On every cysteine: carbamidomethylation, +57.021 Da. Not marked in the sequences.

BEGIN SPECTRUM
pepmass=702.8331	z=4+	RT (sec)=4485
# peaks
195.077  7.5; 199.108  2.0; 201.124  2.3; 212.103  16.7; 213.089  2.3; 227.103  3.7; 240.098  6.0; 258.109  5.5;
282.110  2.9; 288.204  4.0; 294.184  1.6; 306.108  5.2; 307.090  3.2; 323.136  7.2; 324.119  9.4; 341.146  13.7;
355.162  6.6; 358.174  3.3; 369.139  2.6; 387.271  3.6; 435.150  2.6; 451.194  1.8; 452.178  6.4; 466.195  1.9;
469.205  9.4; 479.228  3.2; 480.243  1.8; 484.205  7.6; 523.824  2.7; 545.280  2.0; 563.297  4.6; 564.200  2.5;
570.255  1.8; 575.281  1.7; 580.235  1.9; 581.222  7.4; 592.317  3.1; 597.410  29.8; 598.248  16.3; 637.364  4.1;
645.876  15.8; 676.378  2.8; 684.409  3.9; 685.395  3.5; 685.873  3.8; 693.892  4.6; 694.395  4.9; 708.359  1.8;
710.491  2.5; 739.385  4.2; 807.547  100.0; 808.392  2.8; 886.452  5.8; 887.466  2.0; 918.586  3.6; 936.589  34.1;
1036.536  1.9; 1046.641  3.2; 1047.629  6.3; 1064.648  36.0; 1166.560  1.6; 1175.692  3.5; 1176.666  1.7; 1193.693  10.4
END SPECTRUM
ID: HTGPGILSM[Oxidation]ANAGPNTN[Deamidated]GSQFFICTAK
Probability: 65%
Other contenders: HTGPGILSM[Oxidation]ANAGPN[Deamidated]TNGSQFFICTAK (prob. 15%)
Labelled peaks (best match): y2-NH3 at 201.124 | y4 at 479.228 | b6-H2O at 545.280 | b6 at 563.297 | y5-NH3 at 575.281 | y5 at 592.317 | b7 at 676.378 | y6 at 739.385 | y7 at 886.452 | b12 at 1166.560

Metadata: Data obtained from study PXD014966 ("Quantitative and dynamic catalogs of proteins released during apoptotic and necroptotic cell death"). Sample origin: Homo sapiens. Sample details: time: 1 h; method: label-free. Proteins were proteolysed with trypsin. Frag. method: HCD.